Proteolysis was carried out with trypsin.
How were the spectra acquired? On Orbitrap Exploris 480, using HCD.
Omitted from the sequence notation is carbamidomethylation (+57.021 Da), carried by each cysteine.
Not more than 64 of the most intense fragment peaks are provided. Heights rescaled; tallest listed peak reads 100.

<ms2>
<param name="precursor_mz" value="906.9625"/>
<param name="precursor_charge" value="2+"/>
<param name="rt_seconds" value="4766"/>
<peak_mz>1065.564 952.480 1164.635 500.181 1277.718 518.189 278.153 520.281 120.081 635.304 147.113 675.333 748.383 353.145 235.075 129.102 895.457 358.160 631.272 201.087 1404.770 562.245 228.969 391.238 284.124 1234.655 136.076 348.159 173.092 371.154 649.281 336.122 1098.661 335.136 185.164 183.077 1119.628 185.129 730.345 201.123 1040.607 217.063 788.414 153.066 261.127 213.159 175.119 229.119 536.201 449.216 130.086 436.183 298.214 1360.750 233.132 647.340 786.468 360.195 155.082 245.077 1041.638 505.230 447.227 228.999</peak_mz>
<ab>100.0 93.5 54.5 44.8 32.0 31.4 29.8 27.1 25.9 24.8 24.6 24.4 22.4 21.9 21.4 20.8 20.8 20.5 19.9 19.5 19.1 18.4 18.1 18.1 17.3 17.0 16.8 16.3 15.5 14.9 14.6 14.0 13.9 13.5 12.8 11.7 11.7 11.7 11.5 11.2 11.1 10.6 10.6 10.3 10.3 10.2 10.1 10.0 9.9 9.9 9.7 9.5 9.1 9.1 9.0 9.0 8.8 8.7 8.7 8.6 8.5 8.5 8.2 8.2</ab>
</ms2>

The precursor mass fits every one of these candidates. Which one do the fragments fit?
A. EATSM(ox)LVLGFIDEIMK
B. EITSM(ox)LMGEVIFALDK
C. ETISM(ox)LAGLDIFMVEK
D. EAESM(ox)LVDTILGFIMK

It is A, EATSM(ox)LVLGFIDEIMK.

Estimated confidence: 0.99
Fragment matches: y9 1065.564, y8 952.480, y10 1164.635, y11 1277.718, b5-18 518.189, y2 278.153, y4 520.281, immonium F 120.081, y5 635.304, y1 147.113, y6 748.383, SM(ox) internal 235.075, y1-18 129.102, y7 895.457, IDE internal 358.160, b6-18 631.272, b2 201.087, y3 391.238, b3-18 284.124, SM(ox)L internal 348.159, a2 173.092, b4-18 371.154, b6 649.281, TSM(ox) internal 336.122, LV-28 internal 185.164, b2-18 183.077, b7-18 730.345, ID-28 internal 201.123, SM(ox)-18 internal 217.063, y2-17 261.127, LV internal 213.159, ID internal 229.119, b5 536.201, y1-17 130.086, y12-64 1360.750, M(ox)LV internal 360.195, DE internal 245.077, FIDE internal 505.230, SM(ox)LV internal 447.227